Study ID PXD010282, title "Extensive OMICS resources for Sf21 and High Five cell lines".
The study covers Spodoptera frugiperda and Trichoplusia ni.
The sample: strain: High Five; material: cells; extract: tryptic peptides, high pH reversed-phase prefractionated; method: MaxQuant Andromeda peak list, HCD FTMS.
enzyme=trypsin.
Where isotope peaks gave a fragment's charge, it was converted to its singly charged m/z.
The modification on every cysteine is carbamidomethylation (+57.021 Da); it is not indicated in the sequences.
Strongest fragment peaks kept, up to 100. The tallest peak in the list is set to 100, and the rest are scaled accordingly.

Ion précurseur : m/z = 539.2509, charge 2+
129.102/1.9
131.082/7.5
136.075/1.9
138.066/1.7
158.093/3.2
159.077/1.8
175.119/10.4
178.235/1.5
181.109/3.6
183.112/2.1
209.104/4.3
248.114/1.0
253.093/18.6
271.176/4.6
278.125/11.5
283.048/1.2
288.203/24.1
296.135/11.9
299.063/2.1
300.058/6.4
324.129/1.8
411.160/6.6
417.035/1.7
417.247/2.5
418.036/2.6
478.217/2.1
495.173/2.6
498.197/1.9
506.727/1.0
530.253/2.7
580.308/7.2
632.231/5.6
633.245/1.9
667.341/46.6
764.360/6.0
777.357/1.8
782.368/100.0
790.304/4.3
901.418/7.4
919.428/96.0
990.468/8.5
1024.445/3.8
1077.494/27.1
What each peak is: 782.368 = y6, 919.428 = y7, 667.341 = y5, 1077.494 = precursor, 288.203 = y2, 253.093 = internal HD, 296.135 = b3, 278.125 = b3-H2O, 175.119 = y1, 990.468 = y8, 131.082 = a2, 901.418 = y7-H2O, 580.308 = y4, 411.160 = b4, 764.360 = y6-H2O, 271.176 = y2-NH3, 209.104 = internal AH, 790.304 = b7, 181.109 = internal AH-CO, 158.093 = y1-NH3, 530.253 = precursor-H2O++, 495.173 = internal DSYE, 417.247 = y3, 136.075 = imm Y, 498.197 = b5, 324.129 = internal AHD, 159.077 = b2
Candidate sequences:
1) SAHDSYELR 99%
Monoisotopic mass: 1076.4887 Da | Precursor error: -1.3 ppm | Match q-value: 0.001 | Measured neutral mass: 1076.487 Da